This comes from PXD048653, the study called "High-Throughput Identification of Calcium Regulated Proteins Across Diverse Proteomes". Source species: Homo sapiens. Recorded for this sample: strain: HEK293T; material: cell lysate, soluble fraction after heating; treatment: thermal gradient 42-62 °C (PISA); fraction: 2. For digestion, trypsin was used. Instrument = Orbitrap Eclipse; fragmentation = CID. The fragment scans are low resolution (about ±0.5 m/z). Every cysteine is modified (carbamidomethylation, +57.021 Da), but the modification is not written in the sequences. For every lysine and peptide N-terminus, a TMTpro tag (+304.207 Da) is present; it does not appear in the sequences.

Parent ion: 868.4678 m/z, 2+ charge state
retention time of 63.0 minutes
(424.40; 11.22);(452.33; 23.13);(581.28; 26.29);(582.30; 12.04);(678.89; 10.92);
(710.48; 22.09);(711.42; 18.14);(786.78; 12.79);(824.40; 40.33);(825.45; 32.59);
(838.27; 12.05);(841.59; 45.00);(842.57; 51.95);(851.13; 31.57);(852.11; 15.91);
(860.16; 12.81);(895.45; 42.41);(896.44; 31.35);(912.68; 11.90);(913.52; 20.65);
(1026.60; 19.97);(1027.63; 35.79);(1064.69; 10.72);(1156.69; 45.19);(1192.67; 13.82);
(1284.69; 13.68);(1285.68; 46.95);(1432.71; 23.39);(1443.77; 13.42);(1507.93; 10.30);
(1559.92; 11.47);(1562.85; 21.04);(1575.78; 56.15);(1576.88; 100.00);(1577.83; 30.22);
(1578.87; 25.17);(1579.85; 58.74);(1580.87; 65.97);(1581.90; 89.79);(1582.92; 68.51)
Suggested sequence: FEENAPAQSIGIR - highly likely
Mods: only the fixed ones | Elemental formula: C70[13C]7H123N19[15N]2O24 | Monoisotopic mass: 1734.9225 Da | Mass error: -0.9 ppm | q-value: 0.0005 | Protein match: [F-actin]-monooxygenase MICAL3 (MICAL3, Q7RTP6) | Location: 733-745 | Taxon: Homo sapiens | Measured neutral mass: 1734.921 Da | Order taken from the database: P6-R13
Fragment ions:
  424.40 a1+
  452.33 b1+
  581.28 b2+
  582.30 b2+ isotope
  710.48 b3+
  824.40 b4+
  841.59 y8+
  895.45 b5+
  896.44 b5+ isotope
  912.68 y9+
  1026.60 y10+
  1284.69 y12+